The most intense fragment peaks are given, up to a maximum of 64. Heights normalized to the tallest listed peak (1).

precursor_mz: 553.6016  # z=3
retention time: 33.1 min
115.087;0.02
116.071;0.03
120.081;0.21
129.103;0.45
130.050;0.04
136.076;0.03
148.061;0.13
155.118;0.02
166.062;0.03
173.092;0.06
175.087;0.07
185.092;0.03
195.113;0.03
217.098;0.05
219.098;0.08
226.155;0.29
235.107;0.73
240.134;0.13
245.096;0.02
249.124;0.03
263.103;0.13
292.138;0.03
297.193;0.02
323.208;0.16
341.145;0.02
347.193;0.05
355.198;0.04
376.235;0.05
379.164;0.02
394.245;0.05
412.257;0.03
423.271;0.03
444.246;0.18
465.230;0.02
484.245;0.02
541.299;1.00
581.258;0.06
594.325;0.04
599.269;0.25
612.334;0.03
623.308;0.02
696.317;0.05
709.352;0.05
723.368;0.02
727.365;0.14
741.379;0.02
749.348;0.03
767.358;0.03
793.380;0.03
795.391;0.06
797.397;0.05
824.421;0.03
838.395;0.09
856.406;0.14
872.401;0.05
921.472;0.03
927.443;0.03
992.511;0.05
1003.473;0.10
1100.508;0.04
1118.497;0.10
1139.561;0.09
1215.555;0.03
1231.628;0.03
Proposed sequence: DFEKPKEEDPPKAE [99%]
Mods: none
Chemical formula: C73H111N17O27
Calculated mass: 1657.7835 Da
Cleavages seen: 8 of 13
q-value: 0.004
Organism: Homo sapiens
Peak labels: imm(F) at 120.08, y1-H2O at 130.05, y1 at 148.06, internal PP at 195.11, y2 at 219.10, internal KP at 226.16, a2 at 235.11, b2 at 263.10, internal PKA at 297.19, internal PPK at 323.21, y3 at 347.19, internal EKP at 355.20, internal PPKA at 394.25, y4 at 444.25, internal PKEE at 484.25, y5 at 541.30, internal PKEED at 599.27, internal PKEEDP at 696.32, y7-H2O at 767.36, b8 at 1003.47, b9 at 1118.50, y10 at 1139.56, b10 at 1215.56

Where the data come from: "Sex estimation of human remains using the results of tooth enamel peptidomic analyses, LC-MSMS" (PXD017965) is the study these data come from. Origin (species): Homo sapiens. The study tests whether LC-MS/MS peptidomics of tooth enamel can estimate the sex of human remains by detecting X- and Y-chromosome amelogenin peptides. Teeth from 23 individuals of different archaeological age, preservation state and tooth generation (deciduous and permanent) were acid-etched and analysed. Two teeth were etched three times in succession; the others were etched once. Conditions of this sample: material: tooth enamel (archaeological remains). No protease digestion was performed before the peptides were measured. Recorded on Q Exactive.